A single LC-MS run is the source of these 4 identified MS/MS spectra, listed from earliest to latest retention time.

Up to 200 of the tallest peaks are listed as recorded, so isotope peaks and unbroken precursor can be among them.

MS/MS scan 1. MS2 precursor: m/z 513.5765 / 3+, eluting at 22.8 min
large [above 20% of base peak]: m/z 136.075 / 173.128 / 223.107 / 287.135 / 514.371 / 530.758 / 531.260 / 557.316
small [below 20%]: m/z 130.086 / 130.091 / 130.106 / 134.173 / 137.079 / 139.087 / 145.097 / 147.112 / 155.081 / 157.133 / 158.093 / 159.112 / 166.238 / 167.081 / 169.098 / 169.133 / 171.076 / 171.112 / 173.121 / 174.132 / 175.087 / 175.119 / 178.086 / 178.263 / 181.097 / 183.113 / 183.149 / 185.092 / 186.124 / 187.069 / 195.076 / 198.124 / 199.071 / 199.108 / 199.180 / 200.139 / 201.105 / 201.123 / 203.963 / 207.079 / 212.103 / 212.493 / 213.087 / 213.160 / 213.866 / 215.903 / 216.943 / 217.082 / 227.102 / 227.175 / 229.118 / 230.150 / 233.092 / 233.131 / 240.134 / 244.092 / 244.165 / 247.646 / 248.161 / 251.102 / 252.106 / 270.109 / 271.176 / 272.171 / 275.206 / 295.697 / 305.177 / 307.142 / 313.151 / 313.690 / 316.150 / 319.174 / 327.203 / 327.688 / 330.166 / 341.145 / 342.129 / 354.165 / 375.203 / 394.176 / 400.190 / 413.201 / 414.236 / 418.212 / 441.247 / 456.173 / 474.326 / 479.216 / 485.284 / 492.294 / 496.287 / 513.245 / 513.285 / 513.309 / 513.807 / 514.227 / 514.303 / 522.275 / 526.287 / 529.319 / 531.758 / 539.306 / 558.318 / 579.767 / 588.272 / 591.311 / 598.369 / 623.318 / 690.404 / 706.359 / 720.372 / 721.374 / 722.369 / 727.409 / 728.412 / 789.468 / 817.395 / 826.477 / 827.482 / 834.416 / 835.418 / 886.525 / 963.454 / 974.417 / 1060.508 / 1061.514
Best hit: YSLDPENPTKSC[+57.0215]K (confidence 0.99)
Precursor mass error: -0.4 ppm
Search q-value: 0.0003
Assigned peaks:
  136.075 imm. Y
  223.107 a(2)+
  531.260 y(9)++ iso1
  530.758 y(9)++
  720.372 y(6)+
  147.112 y(1)+
  341.145 internal PEN
  251.102 b(2)+
  834.416 y(7)+
  137.079 imm. Y iso1
  130.086 y(1)-NH3+
  1060.508 y(9)+
  721.374 y(6)+ iso1
  1061.514 y(9)+ iso1
  394.176 y(3)+
  963.454 y(8)+
  327.203 internal PTK
  342.129 internal DPE
  835.418 y(7)+ iso1
  522.275 y(4)+
  413.201 internal SLDP
  588.272 y(10)++
  623.318 y(5)+
  817.395 y(7)-NH3+
  316.150 internal SLD
  479.216 b(4)+
  307.142 y(2)+
  531.758 y(9)++ iso2
  252.106 b(2)+ iso1
  441.247 internal NPTK
  414.236 internal PTKS
  233.092 b(2)-H2O+
  456.173 internal DPEN
  313.151 internal NPT

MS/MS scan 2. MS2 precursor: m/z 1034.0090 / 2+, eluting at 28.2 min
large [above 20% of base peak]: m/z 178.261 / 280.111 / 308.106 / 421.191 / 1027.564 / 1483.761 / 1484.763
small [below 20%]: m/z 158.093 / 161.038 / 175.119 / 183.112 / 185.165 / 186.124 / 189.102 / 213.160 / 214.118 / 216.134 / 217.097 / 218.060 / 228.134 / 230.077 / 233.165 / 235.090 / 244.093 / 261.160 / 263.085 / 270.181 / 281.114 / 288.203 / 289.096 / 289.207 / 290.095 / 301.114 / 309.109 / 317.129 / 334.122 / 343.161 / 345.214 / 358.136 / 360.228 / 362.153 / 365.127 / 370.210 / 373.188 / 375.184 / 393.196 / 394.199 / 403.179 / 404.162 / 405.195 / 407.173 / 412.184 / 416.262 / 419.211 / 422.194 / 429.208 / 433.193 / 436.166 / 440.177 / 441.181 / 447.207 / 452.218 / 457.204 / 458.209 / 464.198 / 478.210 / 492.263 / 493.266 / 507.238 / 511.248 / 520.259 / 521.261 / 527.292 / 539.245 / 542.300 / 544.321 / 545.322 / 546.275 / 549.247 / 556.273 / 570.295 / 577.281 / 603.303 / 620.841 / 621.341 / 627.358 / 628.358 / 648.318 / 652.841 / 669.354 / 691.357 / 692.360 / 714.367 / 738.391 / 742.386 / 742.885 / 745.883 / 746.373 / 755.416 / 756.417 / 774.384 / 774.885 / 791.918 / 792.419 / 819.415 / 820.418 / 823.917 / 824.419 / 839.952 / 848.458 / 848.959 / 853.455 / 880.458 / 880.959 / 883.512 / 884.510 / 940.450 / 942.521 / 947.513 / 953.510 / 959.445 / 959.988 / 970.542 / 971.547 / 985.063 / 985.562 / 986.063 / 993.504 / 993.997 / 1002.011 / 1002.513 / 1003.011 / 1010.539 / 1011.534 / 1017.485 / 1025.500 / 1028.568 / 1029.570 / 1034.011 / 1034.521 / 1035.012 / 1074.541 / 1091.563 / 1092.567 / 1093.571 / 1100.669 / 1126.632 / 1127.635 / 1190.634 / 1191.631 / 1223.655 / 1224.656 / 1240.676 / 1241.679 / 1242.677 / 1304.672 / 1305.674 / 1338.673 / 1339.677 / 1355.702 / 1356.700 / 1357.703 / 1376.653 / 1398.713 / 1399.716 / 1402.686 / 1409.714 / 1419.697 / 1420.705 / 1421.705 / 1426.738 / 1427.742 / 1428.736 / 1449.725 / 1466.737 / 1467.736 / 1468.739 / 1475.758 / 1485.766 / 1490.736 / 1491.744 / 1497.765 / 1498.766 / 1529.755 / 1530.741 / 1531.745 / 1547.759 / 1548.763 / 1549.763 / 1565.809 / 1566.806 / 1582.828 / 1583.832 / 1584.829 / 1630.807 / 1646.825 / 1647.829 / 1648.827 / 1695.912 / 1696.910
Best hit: C[+57.0215]FIVGADNVGSKQM[+15.9949]QQIR (confidence 0.99)
Precursor mass error: -0.1 ppm
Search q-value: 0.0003
Assigned peaks:
  308.106 b(2)+
  280.111 a(2)+
  421.191 b(3)+
  1483.761 y(14)-CH4SO+
  1484.763 y(14)-CH4SO+ iso1
  1027.564 y(9)-CH4SO+
  1028.568 y(9)-CH4SO+ iso1
  1240.676 y(11)-CH4SO+
  393.196 a(3)+
  1582.828 y(15)-CH4SO+
  175.119 y(1)+
  309.109 b(2)+ iso1
  1091.563 y(9)+
  422.194 b(3)+ iso1
  1583.832 y(15)-CH4SO+ iso1
  1547.759 y(14)+
  1241.679 y(11)-CH4SO+ iso1
  281.114 a(2)+ iso1
  1355.702 y(12)-CH4SO+
  1548.763 y(14)+ iso1
  755.416 y(6)-CH4SO+
  1356.700 y(12)-CH4SO+ iso1
  1485.766 y(14)-CH4SO+ iso2
  1304.672 y(11)+
  1426.738 y(13)-CH4SO+
  544.321 y(4)+
  1092.567 y(9)+ iso1
  1126.632 y(10)-CH4SO+
  970.542 y(8)-CH4SO+
  627.358 y(5)-CH4SO+
  1002.513 precursor-CH4SO++ iso1
  1647.829 y(15)+ iso1
  819.415 y(6)+
  416.262 y(3)+
  1427.742 y(13)-CH4SO+ iso1
  1646.825 y(15)+
  883.512 y(7)-CH4SO+
  288.203 y(2)+
  1002.011 precursor-CH4SO++
  1127.635 y(10)-CH4SO+ iso1
  520.259 b(4)+
  1584.829 y(15)-CH4SO+ iso2
  691.357 y(5)+
  1420.705 y(12)+ iso1
  792.419 y(15)-CH4SO++ iso1
  1549.763 y(14)+ iso2
  1419.697 y(12)+
  971.547 y(8)-CH4SO+ iso1
  1696.910 y(16)-CH4SO+ iso1
  185.165 internal IV-CO
  742.386 y(14)-CH4SO++
  1695.912 y(16)-CH4SO+
  756.417 y(6)-CH4SO+ iso1
  404.162 internal QM[+15.9949]Q
  1003.011 precursor-CH4SO++ iso2
  343.161 internal VGAD
  742.885 y(14)-CH4SO++ iso1
  791.918 y(15)-CH4SO++
  358.136 internal GADN
  1305.674 y(11)+ iso1
  261.160 internal FI
  884.510 y(7)-CH4SO+ iso1
  492.263 a(4)+
  774.384 y(14)++
  1491.744 y(13)+ iso1
  394.199 a(3)+ iso1
  1190.634 y(10)+
  1357.703 y(12)-CH4SO+ iso2
  233.165 internal FI-CO
  214.118 internal NV
  823.917 y(15)++
  824.419 y(15)++ iso1
  848.458 y(16)-CH4SO++
  628.358 y(5)-CH4SO+ iso1
  620.841 y(11)-CH4SO++
  1530.741 y(14)-NH3+
  820.418 y(6)+ iso1
  1490.736 y(13)+
  403.179 b(3)-H2O+
  648.318 b(6)+
  213.160 internal IV
  230.077 internal DN
  1029.570 y(9)-CH4SO+ iso2
  947.513 y(7)+
  774.885 y(14)++ iso1
  880.458 y(16)++
  1093.571 y(9)+ iso2
  545.322 y(4)+ iso1
  1191.631 y(10)+ iso1
  652.841 y(11)++
  848.959 y(16)-CH4SO++ iso1
  1242.677 y(11)-CH4SO+ iso2
  621.341 y(11)-CH4SO++ iso1
  186.124 internal NV-CO
  1648.827 y(15)+ iso2
  290.095 b(2)-H2O+
  1529.755 y(14)-H2O+
  1034.011 precursor++
  1421.705 y(12)+ iso2
  521.261 b(4)+ iso1
  1531.745 y(14)-NH3+ iso1
  577.281 b(5)+
  216.134 internal SK
  1074.541 y(9)-NH3+
  692.360 y(5)+ iso1
  244.093 internal GAD
  270.181 internal IVG
  360.228 internal FIV
  1376.653 b(13)+
  1025.500 precursor-NH3++
  1402.686 y(12)-NH3+
  880.959 y(16)++ iso1
  1428.736 y(13)-CH4SO+ iso2
  228.134 internal VGA
  158.093 y(1)-NH3+
  289.207 y(2)+ iso1
  301.114 internal ADN
  527.292 y(4)-NH3+
  493.266 a(4)+ iso1
  370.210 internal QQI

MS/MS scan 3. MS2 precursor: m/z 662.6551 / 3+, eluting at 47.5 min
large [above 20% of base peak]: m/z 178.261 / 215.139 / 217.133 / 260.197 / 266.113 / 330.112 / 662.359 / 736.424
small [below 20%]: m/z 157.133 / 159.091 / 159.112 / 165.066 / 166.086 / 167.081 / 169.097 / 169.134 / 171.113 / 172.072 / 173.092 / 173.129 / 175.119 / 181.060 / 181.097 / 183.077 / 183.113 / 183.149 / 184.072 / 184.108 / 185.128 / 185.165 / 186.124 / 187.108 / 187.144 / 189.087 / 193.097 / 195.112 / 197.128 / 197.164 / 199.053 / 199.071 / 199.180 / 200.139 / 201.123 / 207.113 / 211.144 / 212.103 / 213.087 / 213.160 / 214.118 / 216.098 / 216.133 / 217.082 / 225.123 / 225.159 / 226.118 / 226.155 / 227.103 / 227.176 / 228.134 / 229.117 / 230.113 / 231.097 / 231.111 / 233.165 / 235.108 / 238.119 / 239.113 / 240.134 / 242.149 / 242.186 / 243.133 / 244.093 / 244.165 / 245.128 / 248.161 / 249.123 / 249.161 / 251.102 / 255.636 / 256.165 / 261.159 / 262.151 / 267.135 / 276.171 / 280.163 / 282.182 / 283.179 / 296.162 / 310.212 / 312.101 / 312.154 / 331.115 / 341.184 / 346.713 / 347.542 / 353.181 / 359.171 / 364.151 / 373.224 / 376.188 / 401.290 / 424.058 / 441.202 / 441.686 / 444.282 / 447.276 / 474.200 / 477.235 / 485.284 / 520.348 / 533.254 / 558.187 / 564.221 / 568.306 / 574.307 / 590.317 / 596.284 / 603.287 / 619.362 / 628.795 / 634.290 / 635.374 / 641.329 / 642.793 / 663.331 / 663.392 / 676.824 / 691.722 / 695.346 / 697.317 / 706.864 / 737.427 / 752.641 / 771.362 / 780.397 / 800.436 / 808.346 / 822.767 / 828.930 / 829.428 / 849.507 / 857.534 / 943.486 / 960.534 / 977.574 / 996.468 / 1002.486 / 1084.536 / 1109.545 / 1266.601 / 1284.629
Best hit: [-17.0265]-QAM[+15.9949]PFKC[+57.0215]M[+15.9949]QLTDFILK (confidence 0.99)
Precursor mass error: -1.3 ppm
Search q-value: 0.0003
Assigned peaks:
  330.112 b(3)+
  260.197 y(2)+
  266.113 b(3)-CH4SO+
  736.424 y(6)+
  828.930 y(13)++
  829.428 y(13)++ iso1
  849.507 y(7)+
  364.151 internal TDF
  477.235 internal LTDF
  520.348 y(4)+
  187.144 y(3)++
  373.224 internal PFK
  808.346 internal PFKC[+57.0215]M[+15.9949]Q
  331.115 b(3)+ iso1
  737.427 y(6)+ iso1
  165.066 b(2)-H2O+
  706.864 y(11)++
  977.574 y(8)+
  635.374 y(5)+
  242.186 y(2)-H2O+
  960.534 y(8)-NH3+
  376.188 internal DFI
  780.397 y(12)++
  1284.629 y(10)+
  312.101 b(3)-H2O+
  533.254 internal PFKC[+57.0215]
  183.077 b(2)+

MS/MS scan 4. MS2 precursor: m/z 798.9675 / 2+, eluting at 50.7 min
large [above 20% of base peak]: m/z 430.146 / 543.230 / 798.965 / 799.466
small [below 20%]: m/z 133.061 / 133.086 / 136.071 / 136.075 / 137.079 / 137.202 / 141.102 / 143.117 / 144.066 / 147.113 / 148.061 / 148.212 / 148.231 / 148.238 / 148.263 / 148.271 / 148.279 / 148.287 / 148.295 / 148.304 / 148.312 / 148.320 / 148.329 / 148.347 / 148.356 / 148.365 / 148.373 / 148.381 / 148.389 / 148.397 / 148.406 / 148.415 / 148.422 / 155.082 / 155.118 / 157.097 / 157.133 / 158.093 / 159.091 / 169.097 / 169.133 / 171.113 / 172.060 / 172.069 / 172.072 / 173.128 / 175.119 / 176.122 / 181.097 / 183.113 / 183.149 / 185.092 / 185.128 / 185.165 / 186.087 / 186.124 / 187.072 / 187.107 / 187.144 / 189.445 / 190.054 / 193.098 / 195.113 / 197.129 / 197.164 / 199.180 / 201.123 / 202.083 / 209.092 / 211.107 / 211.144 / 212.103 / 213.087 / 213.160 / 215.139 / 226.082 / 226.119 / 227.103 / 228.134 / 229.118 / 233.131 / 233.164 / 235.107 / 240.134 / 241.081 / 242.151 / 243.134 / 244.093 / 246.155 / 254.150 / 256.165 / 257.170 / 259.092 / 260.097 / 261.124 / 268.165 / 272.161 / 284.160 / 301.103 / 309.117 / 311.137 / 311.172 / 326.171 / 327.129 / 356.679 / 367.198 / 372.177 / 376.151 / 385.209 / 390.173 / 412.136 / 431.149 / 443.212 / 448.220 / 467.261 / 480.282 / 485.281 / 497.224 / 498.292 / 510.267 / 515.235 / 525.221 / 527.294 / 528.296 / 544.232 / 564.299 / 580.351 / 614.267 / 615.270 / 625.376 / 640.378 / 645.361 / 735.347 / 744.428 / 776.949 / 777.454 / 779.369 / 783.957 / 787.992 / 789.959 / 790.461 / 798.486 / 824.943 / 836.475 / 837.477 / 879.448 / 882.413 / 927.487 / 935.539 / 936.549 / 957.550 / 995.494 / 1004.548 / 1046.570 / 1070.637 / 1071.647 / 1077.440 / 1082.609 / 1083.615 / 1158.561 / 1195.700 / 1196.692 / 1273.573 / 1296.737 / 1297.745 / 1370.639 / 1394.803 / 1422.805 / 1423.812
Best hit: [+42.0106]-AGLTLFVGRLPPSAR (confidence 0.99)
Precursor mass error: +3.6 ppm
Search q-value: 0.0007
Assigned peaks:
  799.466 precursor++ iso1
  798.965 precursor++
  175.119 y(1)+
  385.209 b(4)+
  367.198 b(4)-H2O+
  527.294 y(5)+
  480.282 b(5)-H2O+
  836.475 y(8)-NH3+
  284.160 b(3)+
  935.539 y(9)-NH3+
  789.959 precursor-H2O++
  256.165 a(3)+
  790.461 precursor-H2O++ iso1
  1082.609 y(10)-NH3+
  498.292 b(5)+
  1083.615 y(10)-NH3+ iso1
  510.267 y(5)-NH3+
  1296.737 y(12)-NH3+
  1422.805 b(14)+
  957.550 b(9)+
  640.378 y(6)+
  1070.637 b(10)+
  1423.812 b(14)+ iso1
  837.477 y(8)-NH3+ iso1
  528.296 y(5)+ iso1
  254.150 internal GLT-H2O
  645.361 b(6)+
  1195.700 y(11)-NH3+
  272.161 internal GLT
  1297.745 y(12)-NH3+ iso1
  158.093 y(1)-NH3+
  744.428 b(7)+
  1071.647 b(10)+ iso1
  936.549 y(9)-NH3+ iso1
  246.155 y(2)+
  257.170 a(3)+ iso1
  176.122 y(1)+ iso1

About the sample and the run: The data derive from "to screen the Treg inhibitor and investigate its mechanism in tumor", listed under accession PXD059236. The sample was taken from Homo sapiens. The study repurposes the cardiac glycoside Lanatoside C (Lac) as an inhibitor of the FOXP3/RUNX1 complex in regulatory T cells. Lac causes proteasomal degradation of RUNX1. To find the E3 ligase responsible, HEK293T cells expressing tagged RUNX1 were treated with MG132 and Lac, and RUNX1 immunoprecipitates (with IgG control) were analysed by IP-MS in three biological replicates. Experimental condition: strain: HEK293T expressing RUNX1-Clu-Myc; genotype: overexpression of RUNX1-Clu-Myc; treatment: MG132 then Lanatoside C; dose: MG132 5 µM; time: MG132 1 h, then Lanatoside C 6 h. Proteins were subjected to digestion with trypsin. Acquisition details: instrument Orbitrap Fusion Lumos, fragmentation HCD.